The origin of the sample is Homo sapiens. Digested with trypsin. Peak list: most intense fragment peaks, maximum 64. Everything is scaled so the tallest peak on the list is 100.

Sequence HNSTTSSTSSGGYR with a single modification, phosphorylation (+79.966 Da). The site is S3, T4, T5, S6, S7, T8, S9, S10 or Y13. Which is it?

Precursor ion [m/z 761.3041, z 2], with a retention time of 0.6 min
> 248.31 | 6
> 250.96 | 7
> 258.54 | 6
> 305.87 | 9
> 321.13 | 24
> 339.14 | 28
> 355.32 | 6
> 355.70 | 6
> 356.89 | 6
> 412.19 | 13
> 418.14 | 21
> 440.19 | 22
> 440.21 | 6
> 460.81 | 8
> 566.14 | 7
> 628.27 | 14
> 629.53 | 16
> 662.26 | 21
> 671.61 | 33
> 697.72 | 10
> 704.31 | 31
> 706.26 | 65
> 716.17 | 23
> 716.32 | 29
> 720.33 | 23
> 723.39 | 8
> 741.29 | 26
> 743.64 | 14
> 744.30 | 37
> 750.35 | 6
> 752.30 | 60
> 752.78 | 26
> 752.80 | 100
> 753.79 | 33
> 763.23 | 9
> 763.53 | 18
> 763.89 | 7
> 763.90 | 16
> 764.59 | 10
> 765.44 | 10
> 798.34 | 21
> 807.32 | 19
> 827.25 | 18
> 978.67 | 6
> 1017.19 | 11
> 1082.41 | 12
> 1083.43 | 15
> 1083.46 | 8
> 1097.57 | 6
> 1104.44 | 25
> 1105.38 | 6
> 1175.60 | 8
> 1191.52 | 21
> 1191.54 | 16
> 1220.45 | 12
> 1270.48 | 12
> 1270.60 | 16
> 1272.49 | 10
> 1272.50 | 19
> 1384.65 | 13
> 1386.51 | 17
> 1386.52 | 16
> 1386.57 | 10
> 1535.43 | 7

The modification sits at Y13, so the peptide is HNSTTSSTSSGGY[Phospho]R. When tested against y2 at 418.14 and b12 at 1104.44, the placement at Y13 holds and the placement at S10 does not. The ion evidence from y2 at 418.14 and b12 at 1104.44 matches a modified Y13 and not a modification on S9. What is seen for y2 at 418.14, y6 at 706.26 and b12 at 1104.44 fits Y13 and does not fit T8.

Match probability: 85%
Fragment annotation: 418.14 y2, 706.26 y6, 807.32 y7, 1082.41 y10, 1270.48 y12, 339.14 b3, 440.19 b4, 628.27 b6, 1104.44 b12, 321.13 b3-H2O, 798.34 b8-H2O, 412.19 a4, 752.30 p-H2O^2, 752.78 p-NH3^2, 752.80 p-H2O^2+i